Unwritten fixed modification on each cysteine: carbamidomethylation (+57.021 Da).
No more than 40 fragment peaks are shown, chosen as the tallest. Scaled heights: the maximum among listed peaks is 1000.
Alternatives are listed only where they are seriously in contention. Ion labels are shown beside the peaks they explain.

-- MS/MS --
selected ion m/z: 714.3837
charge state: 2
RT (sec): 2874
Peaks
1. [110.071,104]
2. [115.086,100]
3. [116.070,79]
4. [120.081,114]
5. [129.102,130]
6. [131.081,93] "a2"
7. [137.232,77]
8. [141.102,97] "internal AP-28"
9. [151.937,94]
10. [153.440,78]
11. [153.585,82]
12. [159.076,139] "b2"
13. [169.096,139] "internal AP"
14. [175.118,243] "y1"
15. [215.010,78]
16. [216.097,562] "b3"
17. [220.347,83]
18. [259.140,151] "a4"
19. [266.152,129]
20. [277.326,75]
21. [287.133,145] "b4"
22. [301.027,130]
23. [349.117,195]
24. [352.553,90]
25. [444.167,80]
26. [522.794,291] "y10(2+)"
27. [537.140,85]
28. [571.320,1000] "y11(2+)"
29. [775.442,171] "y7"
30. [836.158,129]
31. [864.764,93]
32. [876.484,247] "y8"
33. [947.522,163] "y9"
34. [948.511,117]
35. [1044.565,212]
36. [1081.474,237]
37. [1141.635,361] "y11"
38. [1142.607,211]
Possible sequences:
  SAGAPPATMVTVAVR - secure
Molecular formula: C61H106N18O19S
Explained intensity: 58%
Cleavages seen: 8 of 14
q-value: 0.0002
Species: Nitrospira moscoviensis

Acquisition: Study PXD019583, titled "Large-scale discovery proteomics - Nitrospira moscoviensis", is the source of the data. Source species: Nitrospira moscoviensis. Conditions of this sample: run type: fraction series; strain: M-1; genome: NZ_CP011801.1; material: cells; medium: NOB mineral salts medium with nitrite; setting: membrane bioreactor, steady state; extract: soluble protein fraction, high pH reversed-phase fractionated; fraction: high pH fraction 5. The proteins underwent trypsin digestion. What were the spectra measured on? Q Exactive.